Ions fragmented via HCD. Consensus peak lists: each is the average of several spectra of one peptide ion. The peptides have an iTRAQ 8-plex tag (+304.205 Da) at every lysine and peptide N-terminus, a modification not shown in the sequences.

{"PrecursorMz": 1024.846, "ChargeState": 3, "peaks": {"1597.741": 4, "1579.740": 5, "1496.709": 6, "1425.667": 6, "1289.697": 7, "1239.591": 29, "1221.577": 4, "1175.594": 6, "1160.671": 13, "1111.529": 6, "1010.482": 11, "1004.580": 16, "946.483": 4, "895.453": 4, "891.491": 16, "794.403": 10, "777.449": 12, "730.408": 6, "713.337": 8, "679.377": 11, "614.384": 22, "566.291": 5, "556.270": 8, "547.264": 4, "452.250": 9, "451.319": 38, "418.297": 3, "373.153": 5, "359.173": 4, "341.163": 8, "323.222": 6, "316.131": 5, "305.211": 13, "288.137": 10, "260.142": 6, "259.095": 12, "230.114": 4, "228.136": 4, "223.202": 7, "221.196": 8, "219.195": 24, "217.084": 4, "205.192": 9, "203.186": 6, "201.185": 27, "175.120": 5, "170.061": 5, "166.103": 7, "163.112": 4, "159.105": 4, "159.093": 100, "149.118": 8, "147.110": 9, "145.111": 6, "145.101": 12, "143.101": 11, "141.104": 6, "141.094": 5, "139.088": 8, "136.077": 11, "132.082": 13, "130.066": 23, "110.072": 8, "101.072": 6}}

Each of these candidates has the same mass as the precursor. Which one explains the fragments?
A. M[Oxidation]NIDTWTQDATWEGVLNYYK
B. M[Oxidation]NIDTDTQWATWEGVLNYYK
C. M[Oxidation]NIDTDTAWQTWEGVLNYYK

Result: B, M[Oxidation]NIDTDTQWATWEGVLNYYK. Matched b and y ions: 15 for A, 18 for B and 16 for C.

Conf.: 0.99
Fragment matches: immonium W at 159.093 | y1 at 451.319 | b8 at 1239.591 | y2 at 614.384 | y4 at 891.491 | y5 at 1004.580 | whole tag at 305.211 | y7 at 1160.671 | y3 at 777.449 | immonium Y at 136.077 | b3 at 679.377 | b6 at 1010.482 | b4 at 794.403 | int. TW at 288.137 | b1 at 452.250 | int. WAT-H2O at 341.163 | y8 at 1289.697 | b9 at 1425.667 | int. TW-CO at 260.142 | b7 at 1111.529 | b10 at 1496.709 | b4-CH4SO at 730.408 | b8-CH4SO at 1175.594 | immonium Q at 101.072 | int. WEG at 373.153 | b2 at 566.291 | int. WE at 316.131 | b11-H2O at 1579.740 | b8-H2O at 1221.577 | int. NI at 228.136 | int. TQ at 230.114 | b5 at 895.453 | b6-CH4SO at 946.483 | int. DT at 217.084 | b11 at 1597.741 | int. WAT at 359.173